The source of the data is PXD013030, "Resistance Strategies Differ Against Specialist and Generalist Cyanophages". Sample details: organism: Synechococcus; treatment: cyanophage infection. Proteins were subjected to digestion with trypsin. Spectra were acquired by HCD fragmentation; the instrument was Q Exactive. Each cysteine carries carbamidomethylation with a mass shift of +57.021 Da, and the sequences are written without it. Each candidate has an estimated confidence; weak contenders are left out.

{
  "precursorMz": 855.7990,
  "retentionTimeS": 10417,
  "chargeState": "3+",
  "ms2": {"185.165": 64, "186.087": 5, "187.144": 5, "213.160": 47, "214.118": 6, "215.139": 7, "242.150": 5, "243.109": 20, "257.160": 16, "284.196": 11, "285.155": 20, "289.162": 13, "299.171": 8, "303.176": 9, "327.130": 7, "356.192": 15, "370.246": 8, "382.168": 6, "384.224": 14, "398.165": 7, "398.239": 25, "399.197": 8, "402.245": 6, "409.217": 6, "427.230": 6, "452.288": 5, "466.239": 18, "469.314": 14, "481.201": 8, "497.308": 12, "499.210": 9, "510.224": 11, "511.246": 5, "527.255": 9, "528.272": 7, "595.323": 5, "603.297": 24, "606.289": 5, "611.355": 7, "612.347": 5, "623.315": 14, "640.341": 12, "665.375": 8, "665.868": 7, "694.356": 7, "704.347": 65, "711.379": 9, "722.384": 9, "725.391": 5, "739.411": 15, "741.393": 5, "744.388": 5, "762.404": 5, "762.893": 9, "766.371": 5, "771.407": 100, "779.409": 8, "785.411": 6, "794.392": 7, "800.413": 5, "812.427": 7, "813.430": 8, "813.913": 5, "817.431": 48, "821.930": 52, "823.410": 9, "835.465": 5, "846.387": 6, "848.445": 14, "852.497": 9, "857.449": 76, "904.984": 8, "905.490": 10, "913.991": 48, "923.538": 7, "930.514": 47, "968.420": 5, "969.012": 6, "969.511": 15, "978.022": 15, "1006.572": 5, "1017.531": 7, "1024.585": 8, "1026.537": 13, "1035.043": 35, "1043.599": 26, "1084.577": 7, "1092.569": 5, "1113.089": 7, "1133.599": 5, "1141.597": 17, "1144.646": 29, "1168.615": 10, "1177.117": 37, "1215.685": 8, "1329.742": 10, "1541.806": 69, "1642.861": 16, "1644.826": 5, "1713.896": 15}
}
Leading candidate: IVAGGVNQLATPDNATLLITHYQR
Posterior probability: 99%
Mods: none | Calculated mass: 2564.3711 Da | Share of listed intensity explained: 79% | Bonds covered: 19 of 23 | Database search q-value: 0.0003 | Order taken from the database: I1-V2, P12-N14, Q23-R24
Annotated peaks: 185.165 (a2), 186.087 (int(NA)), 187.144 (int(TL-CO)), 213.160 (b2), 214.118 (int(VN)), 215.139 (int(TL)), 242.150 (int(QL)), 243.109 (int(NQ)), 284.196 (b3), 285.155 (int(VAGG)), 303.176 (y2), 327.130 (int(PDN)), 356.192 (int(NQL)), 370.246 (a5), 398.165 (int(PDNA)), 398.239 (b5), 399.197 (int(GVNQ)), 409.217 (y6++), 427.230 (int(NQLA)), 466.239 (y3), 469.314 (a6), 497.308 (b6), 603.297 (y4), 611.355 (b7), 704.347 (y5), 722.384 (b8-NH3), 739.411 (b8), 762.404 (y13-H2O++), 762.893 (y13-NH3++), 771.407 (y13++), 817.431 (y6), 821.930 (y14++), 835.465 (b9-NH3), 848.445 (y15-H2O++), 852.497 (b9), 857.449 (y15++), 904.984 (y16-H2O++), 905.490 (y16-H2O++ isotope), 913.991 (y16++), 923.538 (b10), 930.514 (y7), 969.012 (y17-H2O++), 969.511 (y17-NH3++), 978.022 (y17++), 1006.572 (b11-H2O), 1024.585 (b11), 1026.537 (y18-NH3++), 1035.043 (y18++), 1043.599 (y8), 1084.577 (y19++), 1113.089 (y20++), 1141.597 (y21++), 1144.646 (y9), 1177.117 (y22++), 1215.685 (y10), 1541.806 (y13), 1642.861 (y14), 1713.896 (y15)